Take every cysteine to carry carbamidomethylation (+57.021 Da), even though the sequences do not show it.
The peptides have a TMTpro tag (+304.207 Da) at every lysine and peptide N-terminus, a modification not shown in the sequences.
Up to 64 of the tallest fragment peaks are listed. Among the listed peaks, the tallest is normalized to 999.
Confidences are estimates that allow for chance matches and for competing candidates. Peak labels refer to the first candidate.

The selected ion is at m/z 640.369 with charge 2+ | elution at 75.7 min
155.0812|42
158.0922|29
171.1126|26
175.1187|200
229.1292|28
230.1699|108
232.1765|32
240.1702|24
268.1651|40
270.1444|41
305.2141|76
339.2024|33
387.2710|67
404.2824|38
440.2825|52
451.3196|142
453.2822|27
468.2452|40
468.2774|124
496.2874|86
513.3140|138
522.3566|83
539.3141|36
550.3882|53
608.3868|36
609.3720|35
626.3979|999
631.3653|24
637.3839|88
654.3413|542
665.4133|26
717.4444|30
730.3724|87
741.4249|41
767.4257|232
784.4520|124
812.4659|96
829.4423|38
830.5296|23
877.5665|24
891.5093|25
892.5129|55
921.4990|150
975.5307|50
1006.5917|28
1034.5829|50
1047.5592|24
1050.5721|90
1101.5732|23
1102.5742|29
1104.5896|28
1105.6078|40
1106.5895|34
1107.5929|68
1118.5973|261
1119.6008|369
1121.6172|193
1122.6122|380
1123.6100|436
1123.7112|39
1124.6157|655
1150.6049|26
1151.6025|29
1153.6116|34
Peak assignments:
  175.1187 y1 +R
  513.3140 y5
  626.3979 y6 +L
  741.4249 y7 +D
  812.4659 y8 +A
  468.2774 b1 +Y
  539.3141 b2 +A
  654.3413 b3 +D
  767.4257 b4 +L
  921.4990 b6 +PG
  1034.5829 b7 +I
  158.0922 y1-NH3
  229.1292 y2-NH3
  496.2874 y5-NH3
  609.3720 y6-NH3
  440.2825 a1
  1006.5917 a7
  631.3653 p-H2O++
  155.0812 int. PG
  171.1126 int. GI
  268.1651 int. LPG
  339.2024 int. PGIA
  305.2141 tag ion
Candidate peptides: {"YADLPGIAR": 0.99}
Mods: only the fixed ones | Elemental formula: C52[13C]7H95N13[15N]2O16 | Matched intensity: 44% | Bonds covered: 7 of 8 | From protein: Dynactin subunit 2 (DCTN2, Q13561) | Stretches of unproven order: P5-G6

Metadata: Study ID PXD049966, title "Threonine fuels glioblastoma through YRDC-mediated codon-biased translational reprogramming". The sample under study is from Homo sapiens. Experimental condition: strain: GSC456; material: glioblastoma stem cells; health: glioblastoma; fraction: 04. The peptides result from digestion with trypsin. Which instrument and fragmentation? Orbitrap Fusion Lumos and HCD.